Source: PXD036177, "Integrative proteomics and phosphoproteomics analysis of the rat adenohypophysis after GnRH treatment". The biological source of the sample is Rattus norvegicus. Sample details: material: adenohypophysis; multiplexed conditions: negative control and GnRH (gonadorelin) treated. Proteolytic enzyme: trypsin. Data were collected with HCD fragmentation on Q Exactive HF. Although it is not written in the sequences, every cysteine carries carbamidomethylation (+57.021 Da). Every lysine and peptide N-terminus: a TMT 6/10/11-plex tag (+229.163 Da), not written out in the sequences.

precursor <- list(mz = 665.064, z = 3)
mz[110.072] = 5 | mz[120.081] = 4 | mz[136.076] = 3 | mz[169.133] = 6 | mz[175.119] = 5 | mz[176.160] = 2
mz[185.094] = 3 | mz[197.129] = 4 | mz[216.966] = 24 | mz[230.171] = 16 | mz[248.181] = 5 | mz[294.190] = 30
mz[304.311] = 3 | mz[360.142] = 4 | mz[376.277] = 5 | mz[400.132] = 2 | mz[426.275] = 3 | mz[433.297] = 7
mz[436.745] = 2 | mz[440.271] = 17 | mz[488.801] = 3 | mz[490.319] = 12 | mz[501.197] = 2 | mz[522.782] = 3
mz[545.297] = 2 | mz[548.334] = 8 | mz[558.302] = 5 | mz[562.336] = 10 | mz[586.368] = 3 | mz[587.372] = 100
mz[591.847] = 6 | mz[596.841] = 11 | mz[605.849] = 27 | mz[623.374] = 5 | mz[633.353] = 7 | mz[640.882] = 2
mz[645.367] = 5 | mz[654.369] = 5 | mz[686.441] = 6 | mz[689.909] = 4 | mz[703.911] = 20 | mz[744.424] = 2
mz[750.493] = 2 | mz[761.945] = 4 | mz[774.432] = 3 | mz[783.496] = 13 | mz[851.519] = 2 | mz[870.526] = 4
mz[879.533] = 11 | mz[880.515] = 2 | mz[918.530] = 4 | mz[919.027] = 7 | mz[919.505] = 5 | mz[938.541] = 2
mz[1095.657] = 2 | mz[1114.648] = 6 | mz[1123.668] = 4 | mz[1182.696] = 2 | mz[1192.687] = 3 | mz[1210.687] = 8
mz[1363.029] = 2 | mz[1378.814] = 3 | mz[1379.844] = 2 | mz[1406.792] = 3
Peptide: KYEPFSPVPGGK 99%
Modified residues: only the fixed ones
Share of listed intensity explained: 69%
Backbone bonds with an ion: 10 of 11
Organism: Rattus norvegicus
Peak labels:
- immonium F, 120.081
- immonium Y, 136.076
- int PV-CO, 169.133
- int SP, 185.094
- int PV, 197.129
- intact tag, 230.171
- y4++, 294.190
- y1, 376.277
- y2, 433.297
- b3++, 440.271
- b4++, 488.801
- y3, 490.319
- b5++, 562.336
- y4, 587.372
- b6-H2O++, 596.841
- b6++, 605.849
- b7-H2O++, 645.367
- b7++, 654.369
- y5, 686.441
- b8++, 703.911
- b2, 750.493
- y6, 783.496
- y7, 870.526
- b3, 879.533
- y9, 1114.648
- a6, 1182.696
- b6-H2O, 1192.687
- b6, 1210.687